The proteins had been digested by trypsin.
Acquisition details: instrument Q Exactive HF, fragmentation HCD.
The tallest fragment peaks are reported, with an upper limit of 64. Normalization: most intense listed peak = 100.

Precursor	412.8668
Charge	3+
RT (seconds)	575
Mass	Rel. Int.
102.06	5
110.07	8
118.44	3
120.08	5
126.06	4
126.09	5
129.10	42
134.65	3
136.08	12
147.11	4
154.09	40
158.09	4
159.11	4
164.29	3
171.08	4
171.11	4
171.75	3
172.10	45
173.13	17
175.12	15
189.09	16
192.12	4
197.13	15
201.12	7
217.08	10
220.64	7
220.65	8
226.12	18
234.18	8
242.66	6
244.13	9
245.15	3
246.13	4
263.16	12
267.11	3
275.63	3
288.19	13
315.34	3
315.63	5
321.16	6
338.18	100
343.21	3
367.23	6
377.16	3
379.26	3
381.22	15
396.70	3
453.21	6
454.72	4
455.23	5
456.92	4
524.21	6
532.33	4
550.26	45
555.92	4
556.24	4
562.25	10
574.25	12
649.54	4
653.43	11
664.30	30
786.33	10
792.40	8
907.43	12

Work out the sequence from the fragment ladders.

For the precursor at m/z 412.8668 in charge state 3+, the neutral mass is 1235.579 Da.

Series: y; read from: C-terminus; start: water plus a proton (19.018):
y1 175.12: +156.10 = R
y2 338.18: +163.06 = Y
y3 453.21: +115.03 = D
y4 550.26: +97.05 = P
y5 664.30: +114.04 = N
y6 792.40: +128.10 = K
y7 907.43: +115.03 = D
The gap from the last y ion to the whole peptide (MH+) is 329.16, which corresponds to an unread stretch

The steps fix [gap 329.16]DKNPDYR, where a mass stands for residues that they leave open.

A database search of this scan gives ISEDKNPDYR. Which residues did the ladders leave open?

329.16: ISE, 329.159 by calculation
Calculated mass 1235.578 Da; observed 1235.579 Da.

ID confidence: 99%
Fragment assignments:
102.06	imm. E
136.08	imm. Y
158.09	y1-NH3
173.13	a2
175.12	y1
201.12	b2
275.63	y4²⁺
321.16	y2-NH3
338.18	y2
396.70	y6²⁺
453.21	y3
455.23	internal DKNP
550.26	y4
562.25	y9²⁺
664.30	y5
792.40	y6
907.43	y7